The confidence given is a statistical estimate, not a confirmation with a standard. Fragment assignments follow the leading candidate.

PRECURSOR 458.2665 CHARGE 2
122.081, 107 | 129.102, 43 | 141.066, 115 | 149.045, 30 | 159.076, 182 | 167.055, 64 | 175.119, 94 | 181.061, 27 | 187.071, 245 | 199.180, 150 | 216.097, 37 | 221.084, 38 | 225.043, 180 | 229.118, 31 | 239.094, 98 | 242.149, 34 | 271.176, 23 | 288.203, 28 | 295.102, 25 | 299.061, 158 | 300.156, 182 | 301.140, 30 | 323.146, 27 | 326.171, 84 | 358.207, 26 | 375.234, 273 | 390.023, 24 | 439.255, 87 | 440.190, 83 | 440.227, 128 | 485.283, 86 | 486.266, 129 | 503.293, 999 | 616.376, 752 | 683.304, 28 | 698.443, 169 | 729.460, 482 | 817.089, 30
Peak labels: 159.076 a2, 175.119 y1, 187.071 b2, 216.097 int QS, 242.149 int LQ, 271.176 y2-NH3, 288.203 y2, 300.156 b3, 358.207 y3-NH3, 375.234 y3, 485.283 y4-H2O, 486.266 y4-NH3, 503.293 y4, 616.376 y5, 729.460 y6
Proposed peptides:
1. GELLQSIR [near certain]
Modified residues: none
Chemical formula: C39H70N12O13
Calculated mass: 914.5185 Da
Error: -0.1 ppm
Share of listed intensity explained: 67%
Cleavages seen: 6 of 7
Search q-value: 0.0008
Protein match: non-specific serine/threonine protein kinase (SS50377_15355, V6LLU4)
Observed mass: 914.518 Da
Order taken from the database: G1-E2

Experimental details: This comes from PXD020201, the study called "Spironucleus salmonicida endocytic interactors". The sample derives from Spironucleus salmonicida. The sample was digested using trypsin. Tandem mass spectra were obtained on Orbitrap Fusion Lumos.